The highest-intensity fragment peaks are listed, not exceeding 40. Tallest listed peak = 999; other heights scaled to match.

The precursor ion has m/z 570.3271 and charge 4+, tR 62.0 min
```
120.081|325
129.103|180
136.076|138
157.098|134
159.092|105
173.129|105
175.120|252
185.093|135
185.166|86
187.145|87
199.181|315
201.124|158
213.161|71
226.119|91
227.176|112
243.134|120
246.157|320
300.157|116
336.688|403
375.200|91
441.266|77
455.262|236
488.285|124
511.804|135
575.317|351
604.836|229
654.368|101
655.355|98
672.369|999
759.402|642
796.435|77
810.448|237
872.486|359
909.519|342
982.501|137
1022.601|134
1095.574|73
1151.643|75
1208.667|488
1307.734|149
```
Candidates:
1. LLSRPQDVLEGVVLSPSLEAR - 99%
Elemental formula: C100H172N28O32
Theoretical neutral mass: 2277.2692 Da
Share of listed intensity explained: 87%
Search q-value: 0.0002
Observed mass: 2277.279 Da
Order taken from the database: S3-D7
Assignments:
* 672.369 = y6
* 759.402 = y7
* 1208.667 = b11
* 336.688 = y6 2+
* 872.486 = y8
* 575.317 = y5
* 909.519 = b8
* 246.157 = y2
* 199.181 = a2
* 175.120 = y1
* 810.448 = b7
* 455.262 = b8 2+
* 604.836 = b11 2+
* 129.103 = int GV-CO
* 201.124 = int LS
* 1307.734 = b12
* 185.093 = int SP
* 511.804 = b9 2+
* 157.098 = int GV
* 1022.601 = b9
* 488.285 = y4
* 243.134 = int LE
* 300.157 = int LEG
* 227.176 = b2
* 173.129 = int LS-CO
* 654.368 = b12 2+
* 226.119 = int PQ
* 375.200 = y3
* 185.166 = int VL-CO
* 1151.643 = b10
* 213.161 = int VL

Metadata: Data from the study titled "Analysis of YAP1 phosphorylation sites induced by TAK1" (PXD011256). Taxonomy: Homo sapiens. Experimental condition: strain: HEK293T; material: cells; genotype: Flag-YAP with HA-TAK1 kinase-dead overexpression; extract: anti-Flag immunoprecipitate (YAP). Peptides were generated by digestion with trypsin. Spectra were recorded on LTQ Orbitrap Elite using HCD fragmentation.